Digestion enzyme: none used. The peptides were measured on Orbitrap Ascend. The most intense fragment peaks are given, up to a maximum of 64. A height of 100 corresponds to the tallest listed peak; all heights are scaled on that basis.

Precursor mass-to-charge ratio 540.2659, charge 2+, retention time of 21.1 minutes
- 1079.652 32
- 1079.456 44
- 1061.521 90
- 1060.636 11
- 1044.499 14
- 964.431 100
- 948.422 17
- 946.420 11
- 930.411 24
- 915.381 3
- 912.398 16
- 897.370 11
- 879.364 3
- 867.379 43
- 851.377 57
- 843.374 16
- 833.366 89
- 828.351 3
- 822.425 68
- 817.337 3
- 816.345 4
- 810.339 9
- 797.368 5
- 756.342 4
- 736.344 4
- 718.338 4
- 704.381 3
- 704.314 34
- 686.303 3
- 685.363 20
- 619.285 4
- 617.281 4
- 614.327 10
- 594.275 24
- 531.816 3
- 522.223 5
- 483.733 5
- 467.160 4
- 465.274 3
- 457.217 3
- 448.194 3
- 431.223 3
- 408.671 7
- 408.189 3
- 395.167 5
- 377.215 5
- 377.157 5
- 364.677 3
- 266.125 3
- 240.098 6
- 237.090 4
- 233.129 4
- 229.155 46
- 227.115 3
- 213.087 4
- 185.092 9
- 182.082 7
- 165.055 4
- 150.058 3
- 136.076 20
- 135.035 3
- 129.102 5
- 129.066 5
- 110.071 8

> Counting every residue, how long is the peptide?
Residues: 9.

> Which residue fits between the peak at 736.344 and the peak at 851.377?
Observed difference: 115.033. Matching residue: aspartate (D). Residue mass: 115.027.

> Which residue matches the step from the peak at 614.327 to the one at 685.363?
For a gap of 71.036, the match is alanine (A), with residue mass 71.037.

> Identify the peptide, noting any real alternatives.
EQHARNDPL
Chance of being right: 99%
Alternatives: none

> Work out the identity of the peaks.
110.071 = Imm-H; 229.155 = y_2; 240.098 = b_2-H2O; 377.157 = b_3-H2O; 395.167 = b_3; 448.194 = b_4-H2O; 457.217 = internal ARND; 614.327 = y_5; 685.363 = y_6; 718.338 = b_6-H2O; 736.344 = b_6; 822.425 = y_7; 833.366 = b_7-H2O; 851.377 = b_7; 930.411 = b_8-H2O; 948.422 = b_8
Probably co-isolated: YSDRSSGGSY [z=2] - 182.082 = y_1; 810.339 = b_8; 828.351 = y_8; 897.370 = b_9; 915.381 = y_9